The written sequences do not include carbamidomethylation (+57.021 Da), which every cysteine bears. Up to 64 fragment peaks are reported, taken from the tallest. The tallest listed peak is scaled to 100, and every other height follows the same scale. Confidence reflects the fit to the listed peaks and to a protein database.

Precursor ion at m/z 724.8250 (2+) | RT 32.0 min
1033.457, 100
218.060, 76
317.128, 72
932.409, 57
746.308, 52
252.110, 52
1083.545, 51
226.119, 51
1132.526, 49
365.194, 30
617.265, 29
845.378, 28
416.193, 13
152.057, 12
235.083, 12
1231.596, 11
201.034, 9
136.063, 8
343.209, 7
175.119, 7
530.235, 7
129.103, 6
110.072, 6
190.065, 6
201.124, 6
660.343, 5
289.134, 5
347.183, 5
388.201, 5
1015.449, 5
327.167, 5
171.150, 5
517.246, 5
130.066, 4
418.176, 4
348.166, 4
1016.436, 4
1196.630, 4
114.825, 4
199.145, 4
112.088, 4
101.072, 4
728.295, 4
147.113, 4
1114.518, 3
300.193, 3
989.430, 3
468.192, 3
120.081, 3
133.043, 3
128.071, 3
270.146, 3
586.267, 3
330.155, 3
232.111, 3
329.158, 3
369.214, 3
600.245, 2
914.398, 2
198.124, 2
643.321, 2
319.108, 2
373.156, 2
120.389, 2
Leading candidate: GCVVTSVESNSN(-nh3)GR (confidence 0.60); GCVVTSVESN(-nh3)SNGR (confidence 0.15)
Measured neutral mass: 1447.635 Da
Fragment annotation under the best match: immonium R-NH3 (112.088), immonium C(cam) (133.043), internal VV-CO (171.150), y1 (175.119), a2 (190.065), internal VV (199.145), internal VT (201.124), b2 (218.060), a3 (289.134), internal VVT (300.193), b3 (317.128), y3 (329.158), a4 (388.201), b4 (416.193), b5 (517.246), y5 (530.235), b6-H2O (586.267), y6-NH3 (600.245), y6 (617.265), y7-H2O (728.295), y7 (746.308), y8 (845.378), y9-H2O (914.398), y9 (932.409), b10-H2O (1015.449), b10-NH3 (1016.436), b10 (1033.457), y11-H2O (1114.518), y11 (1132.526), y12 (1231.596)

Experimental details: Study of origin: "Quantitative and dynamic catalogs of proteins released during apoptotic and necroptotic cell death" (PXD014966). Organism: Homo sapiens. Recorded for this sample: time: 3 h; method: label-free. Digestion of the proteins employed trypsin. Fragmentation method: HCD.